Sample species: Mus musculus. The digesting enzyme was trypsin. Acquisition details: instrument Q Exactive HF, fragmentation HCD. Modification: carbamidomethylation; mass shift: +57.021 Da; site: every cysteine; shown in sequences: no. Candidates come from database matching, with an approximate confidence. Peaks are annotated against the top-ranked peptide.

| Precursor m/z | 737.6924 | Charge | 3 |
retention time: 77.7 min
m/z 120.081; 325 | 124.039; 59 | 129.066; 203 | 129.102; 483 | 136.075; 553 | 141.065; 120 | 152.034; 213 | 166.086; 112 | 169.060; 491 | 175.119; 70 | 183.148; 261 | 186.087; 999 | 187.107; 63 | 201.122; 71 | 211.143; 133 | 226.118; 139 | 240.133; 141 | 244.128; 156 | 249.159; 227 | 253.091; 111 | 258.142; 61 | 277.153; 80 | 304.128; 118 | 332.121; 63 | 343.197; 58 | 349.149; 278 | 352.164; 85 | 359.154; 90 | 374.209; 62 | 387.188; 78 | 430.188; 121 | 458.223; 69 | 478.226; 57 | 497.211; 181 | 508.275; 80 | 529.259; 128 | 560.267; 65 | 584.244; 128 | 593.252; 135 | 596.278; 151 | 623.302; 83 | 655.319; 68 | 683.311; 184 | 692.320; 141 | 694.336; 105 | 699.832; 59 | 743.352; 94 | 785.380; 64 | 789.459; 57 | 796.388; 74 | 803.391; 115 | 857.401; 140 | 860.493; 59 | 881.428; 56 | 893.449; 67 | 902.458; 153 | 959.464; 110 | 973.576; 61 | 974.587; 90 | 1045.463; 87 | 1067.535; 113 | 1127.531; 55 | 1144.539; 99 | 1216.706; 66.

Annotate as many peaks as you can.
120.081 = Imm-F, 136.075 = Imm-Y, 166.086 = y1, 169.060 = b2-17, 186.087 = b2, 332.121 = b3-17, 343.197 = int KDV, 349.149 = b3, 359.154 = int DKD, 374.209 = int PIY, 458.223 = int DKDV, 478.226 = int YADK, 497.211 = int PFHD, 508.275 = y4, 560.267 = int PIYAD, 596.278 = int PFHDV, 623.302 = y5, 694.336 = y6, 857.401 = y7, 1045.463 = b9, 1067.535 = y9, 1144.539 = b10

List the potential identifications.
GQYISPFHDVPIYADKDVF (near certain, 99%)

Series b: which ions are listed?
b2, b3, b9 and b10.